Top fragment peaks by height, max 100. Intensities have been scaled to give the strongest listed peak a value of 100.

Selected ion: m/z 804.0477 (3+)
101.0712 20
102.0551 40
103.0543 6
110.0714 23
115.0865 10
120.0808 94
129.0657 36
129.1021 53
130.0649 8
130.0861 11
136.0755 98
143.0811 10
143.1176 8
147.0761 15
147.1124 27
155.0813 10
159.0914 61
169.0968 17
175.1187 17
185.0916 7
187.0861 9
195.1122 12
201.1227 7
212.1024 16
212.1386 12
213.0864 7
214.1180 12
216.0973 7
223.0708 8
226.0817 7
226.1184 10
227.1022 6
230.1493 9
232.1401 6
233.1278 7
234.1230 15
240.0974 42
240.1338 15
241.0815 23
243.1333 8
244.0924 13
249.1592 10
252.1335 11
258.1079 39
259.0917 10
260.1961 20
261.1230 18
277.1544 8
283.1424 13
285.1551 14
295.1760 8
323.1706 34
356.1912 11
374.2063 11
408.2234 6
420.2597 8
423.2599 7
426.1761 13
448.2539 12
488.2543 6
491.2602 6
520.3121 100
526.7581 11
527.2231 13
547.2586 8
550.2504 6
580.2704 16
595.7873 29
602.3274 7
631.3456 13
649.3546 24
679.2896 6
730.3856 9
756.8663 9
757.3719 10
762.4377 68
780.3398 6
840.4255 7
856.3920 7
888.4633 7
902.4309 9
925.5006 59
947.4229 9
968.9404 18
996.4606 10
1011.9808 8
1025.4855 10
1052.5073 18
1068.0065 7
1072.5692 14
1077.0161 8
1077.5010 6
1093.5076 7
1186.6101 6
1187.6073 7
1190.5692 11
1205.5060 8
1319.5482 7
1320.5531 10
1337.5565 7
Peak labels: y1 = 147.1124 | y2 = 260.1961 | y3 = 423.2599 | y4 = 520.3121 | y5 = 649.3546 | y6 = 762.4377 | y7 = 925.5006 | y8 = 1072.5692 | y9 = 1186.6101 | b2 = 258.1079 | b10 = 1337.5565 | y1-H2O = 129.1021 | y1-NH3 = 130.0861 | y5-H2O = 631.3456 | y16-NH3++ = 1068.0065 | b2-H2O = 240.0974 | b2-NH3 = 241.0815 | b3-H2O = 426.1761 | b4-H2O = 527.2231 | b7-H2O = 947.4229 | b9-H2O = 1205.5060 | b10-H2O = 1319.5482 | a1 = 102.0551 | internal TK-H2O = 212.1386 | internal EN-CO = 216.0973 | internal EN-H2O = 226.0817 | internal EP = 227.1022 | internal TK = 230.1493 | internal PY-CO = 233.1278 | internal LE = 243.1333 | internal EN = 244.0924 | internal YL-CO = 249.1592 | internal EE = 259.0917 | internal PY = 261.1230 | internal YL = 277.1544 | internal PYL = 374.2063 | internal KYEE = 550.2504 | immonium Q = 101.0712 | immonium F = 120.0808 | immonium Y = 136.0755 | immonium W = 159.0914 | y9 13C = 1187.6073 | b10-H2O 13C = 1320.5531
Possible peptides:
* EQWTKYEEENFYLEPYLK selected as M+1	90%
Elemental formula: C114H157N23O35 | Theoretical neutral mass: 2408.1212 Da | Source protein: Cytochrome b-c1 complex subunit 7 (UQCRB, P14927) | Position in protein: 79-96 | Organism: Homo sapiens | Order not shown by the fragments: E1-Q2, W3-E9

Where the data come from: The sample was obtained from Homo sapiens. Digestion enzyme: trypsin. Acquired with HCD fragmentation.